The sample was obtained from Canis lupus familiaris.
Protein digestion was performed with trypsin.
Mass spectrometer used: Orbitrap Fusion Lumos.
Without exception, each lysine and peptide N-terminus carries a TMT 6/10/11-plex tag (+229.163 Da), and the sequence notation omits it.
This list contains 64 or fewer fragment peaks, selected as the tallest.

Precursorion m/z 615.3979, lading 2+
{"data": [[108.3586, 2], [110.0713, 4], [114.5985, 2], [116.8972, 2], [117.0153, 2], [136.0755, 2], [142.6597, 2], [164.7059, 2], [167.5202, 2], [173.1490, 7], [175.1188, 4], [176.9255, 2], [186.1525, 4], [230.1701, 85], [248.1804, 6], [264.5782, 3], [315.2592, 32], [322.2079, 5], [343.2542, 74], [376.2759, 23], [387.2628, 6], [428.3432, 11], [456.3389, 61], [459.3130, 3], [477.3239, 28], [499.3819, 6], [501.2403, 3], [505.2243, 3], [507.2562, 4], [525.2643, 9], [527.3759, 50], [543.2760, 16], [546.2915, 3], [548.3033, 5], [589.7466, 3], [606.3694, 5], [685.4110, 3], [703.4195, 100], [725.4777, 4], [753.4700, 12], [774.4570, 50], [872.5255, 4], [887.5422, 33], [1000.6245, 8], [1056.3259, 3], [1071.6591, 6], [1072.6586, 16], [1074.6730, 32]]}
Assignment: LIAPETK, 99%
PTMs: only the fixed ones
Elemental formula: C51[13C]8H102N10[15N]2O15
Precursor mass error: +1.3 ppm
Intensity explained: 77%
Bond coverage: 6 of 6
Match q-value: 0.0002
Protein's organism: Canis lupus
Precursor neutral mass: 1228.781 Da
Marked peaks: y1 at 376.2759, y2 at 477.3239, y3 at 606.3694, y4 at 703.4195, y5 at 774.4570, y6 at 887.5422, b1 at 343.2542, b2 at 456.3389, b3 at 527.3759, b5 at 753.4700, y2-H2O at 459.3130, y4-H2O at 685.4110, a1 at 315.2592, a2 at 428.3432, a3 at 499.3819, a5 at 725.4777, intact tag at 230.1701